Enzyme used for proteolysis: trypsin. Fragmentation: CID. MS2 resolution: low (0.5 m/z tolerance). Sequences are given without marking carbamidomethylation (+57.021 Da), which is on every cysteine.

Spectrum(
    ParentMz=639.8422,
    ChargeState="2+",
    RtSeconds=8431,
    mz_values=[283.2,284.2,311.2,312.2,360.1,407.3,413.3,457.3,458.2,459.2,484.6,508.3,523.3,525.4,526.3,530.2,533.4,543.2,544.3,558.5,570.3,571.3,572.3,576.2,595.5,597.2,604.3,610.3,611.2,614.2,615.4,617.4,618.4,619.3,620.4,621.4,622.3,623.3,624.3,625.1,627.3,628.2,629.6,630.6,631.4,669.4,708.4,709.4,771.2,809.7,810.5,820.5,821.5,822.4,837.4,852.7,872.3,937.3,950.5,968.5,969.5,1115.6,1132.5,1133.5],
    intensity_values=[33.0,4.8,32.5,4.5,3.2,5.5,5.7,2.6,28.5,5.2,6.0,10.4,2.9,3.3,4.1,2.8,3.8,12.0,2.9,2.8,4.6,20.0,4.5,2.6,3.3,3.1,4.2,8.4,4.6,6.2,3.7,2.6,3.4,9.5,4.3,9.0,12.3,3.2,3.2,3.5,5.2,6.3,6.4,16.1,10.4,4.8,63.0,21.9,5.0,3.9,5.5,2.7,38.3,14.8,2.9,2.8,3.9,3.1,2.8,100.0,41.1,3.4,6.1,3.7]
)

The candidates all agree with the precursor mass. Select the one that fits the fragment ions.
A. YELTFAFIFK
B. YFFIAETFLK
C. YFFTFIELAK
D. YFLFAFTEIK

B, YFFIAETFLK. Ion matches (b and y): 6 for A, 14 for B, 8 for C and 8 for D.

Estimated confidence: 99%
Peak identities:
  407.3 y(3) +FLK
  508.3 y(4) +T
  708.4 y(6) +AE
  821.5 y(7) +I
  968.5 y(8) +F
  1115.6 y(9) +F
  311.2 b(2) +YF
  458.2 b(3) +F
  571.3 b(4) +I
  872.3 b(7) +AET
  1132.5 b(9) +FL
  619.3 y(5)-18
  950.5 y(8)-18
  283.2 a(2)
  543.2 a(4)
  630.6 prec-18(2+)
  459.2 b(3) isotope
  572.3 b(4) isotope
  620.4 y(5)-18 isotope
  709.4 y(6) isotope
  822.4 y(7) isotope
  969.5 y(8) isotope
  1133.5 b(9) isotope